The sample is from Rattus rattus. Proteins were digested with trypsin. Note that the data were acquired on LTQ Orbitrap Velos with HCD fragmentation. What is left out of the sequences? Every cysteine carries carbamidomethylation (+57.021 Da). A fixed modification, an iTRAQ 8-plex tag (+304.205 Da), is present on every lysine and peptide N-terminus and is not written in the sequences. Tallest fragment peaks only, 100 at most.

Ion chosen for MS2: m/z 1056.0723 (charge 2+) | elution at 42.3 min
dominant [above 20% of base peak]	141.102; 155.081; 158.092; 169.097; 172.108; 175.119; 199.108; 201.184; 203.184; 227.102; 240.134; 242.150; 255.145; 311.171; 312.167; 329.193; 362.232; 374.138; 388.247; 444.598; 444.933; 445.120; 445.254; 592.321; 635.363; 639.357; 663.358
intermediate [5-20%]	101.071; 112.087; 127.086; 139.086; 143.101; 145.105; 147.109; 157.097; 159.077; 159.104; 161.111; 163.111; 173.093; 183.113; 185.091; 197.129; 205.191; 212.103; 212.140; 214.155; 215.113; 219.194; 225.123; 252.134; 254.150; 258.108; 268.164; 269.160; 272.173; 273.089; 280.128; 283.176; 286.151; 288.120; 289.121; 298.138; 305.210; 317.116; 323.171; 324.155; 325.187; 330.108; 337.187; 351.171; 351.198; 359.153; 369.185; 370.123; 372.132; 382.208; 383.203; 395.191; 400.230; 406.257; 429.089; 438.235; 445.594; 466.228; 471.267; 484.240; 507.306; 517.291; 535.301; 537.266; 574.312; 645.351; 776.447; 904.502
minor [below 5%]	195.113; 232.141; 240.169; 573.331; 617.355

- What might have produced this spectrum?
  1) TEGALQISAAPEPAAAPGR (0.99)

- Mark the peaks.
  101.071 [imm Q], 112.087 [imm R-NH3], 158.092 [y1-NH3], 175.119 [y1], 215.113 [y2-NH3], 232.141 [y2], 240.134 [int(AAP)], 242.150 [int(GAL)], 258.108 [int(EGA)], 280.128 [int(APE-H2O)], 298.138 [int(APE)], 305.210 [tag ion], 311.171 [int(PAAA)], 312.167 [y3-NH3], 324.155 [int(PEP)], 329.193 [y3], 383.203 [y4-NH3], 395.191 [int(APEP)], 400.230 [y4], 406.257 [b1], 466.228 [int(PEPAA)], 471.267 [y5], 507.306 [a2], 517.291 [b2-H2O], 535.301 [b2], 537.266 [int(PEPAAA)], 574.312 [b3-H2O], 592.321 [b3], 635.363 [a4], 639.357 [y7], 645.351 [b4-H2O], 663.358 [b4], 776.447 [b5], 904.502 [b6]

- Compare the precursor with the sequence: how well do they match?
  Error in ppm: -1.2 (calculated m/z 1056.0735).

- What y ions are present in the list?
  y1, y2, y3, y4, y5 and y7.